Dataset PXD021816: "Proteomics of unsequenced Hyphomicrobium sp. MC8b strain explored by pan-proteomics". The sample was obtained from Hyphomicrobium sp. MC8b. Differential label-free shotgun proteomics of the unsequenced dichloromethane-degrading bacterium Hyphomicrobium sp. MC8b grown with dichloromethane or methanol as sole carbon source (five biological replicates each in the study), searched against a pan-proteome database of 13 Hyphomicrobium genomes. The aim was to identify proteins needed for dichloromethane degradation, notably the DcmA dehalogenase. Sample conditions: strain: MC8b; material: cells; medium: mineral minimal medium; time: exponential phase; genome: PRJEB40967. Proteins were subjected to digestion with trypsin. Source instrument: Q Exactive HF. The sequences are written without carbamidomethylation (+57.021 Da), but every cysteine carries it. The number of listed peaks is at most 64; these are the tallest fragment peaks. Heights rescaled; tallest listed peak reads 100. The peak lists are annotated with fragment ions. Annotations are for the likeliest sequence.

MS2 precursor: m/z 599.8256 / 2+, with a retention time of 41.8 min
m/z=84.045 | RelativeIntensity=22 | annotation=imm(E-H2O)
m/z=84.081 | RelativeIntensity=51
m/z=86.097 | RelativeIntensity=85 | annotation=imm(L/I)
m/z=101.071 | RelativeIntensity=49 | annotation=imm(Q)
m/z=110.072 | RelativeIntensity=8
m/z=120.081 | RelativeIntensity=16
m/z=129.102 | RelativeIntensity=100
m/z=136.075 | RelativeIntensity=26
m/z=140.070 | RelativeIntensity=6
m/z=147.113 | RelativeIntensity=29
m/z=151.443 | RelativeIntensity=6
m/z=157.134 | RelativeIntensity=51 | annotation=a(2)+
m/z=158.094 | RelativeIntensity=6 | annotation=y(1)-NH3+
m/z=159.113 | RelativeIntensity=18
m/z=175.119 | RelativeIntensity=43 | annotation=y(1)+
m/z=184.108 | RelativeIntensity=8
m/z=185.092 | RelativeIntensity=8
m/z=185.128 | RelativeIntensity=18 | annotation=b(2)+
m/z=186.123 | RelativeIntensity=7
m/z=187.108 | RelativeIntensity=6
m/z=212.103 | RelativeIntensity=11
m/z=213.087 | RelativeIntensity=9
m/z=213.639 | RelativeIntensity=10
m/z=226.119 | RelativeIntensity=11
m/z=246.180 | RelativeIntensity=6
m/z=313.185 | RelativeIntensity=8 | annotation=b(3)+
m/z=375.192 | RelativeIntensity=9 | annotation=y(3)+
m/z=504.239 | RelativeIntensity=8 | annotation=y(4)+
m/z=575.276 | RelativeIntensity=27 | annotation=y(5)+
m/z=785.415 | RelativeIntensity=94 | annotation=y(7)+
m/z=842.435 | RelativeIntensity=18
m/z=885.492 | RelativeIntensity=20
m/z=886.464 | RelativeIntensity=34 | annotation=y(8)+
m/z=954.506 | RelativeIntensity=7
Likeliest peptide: ALQTPLAEAER - 99%
Formula: C51H87N15O18 | Calculated mass: 1197.6354 Da | Explained intensity: 54% | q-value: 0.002 | Precursor neutral mass: 1197.637 Da | Order not shown by the fragments: A1-L2, P5-L6, A9-E10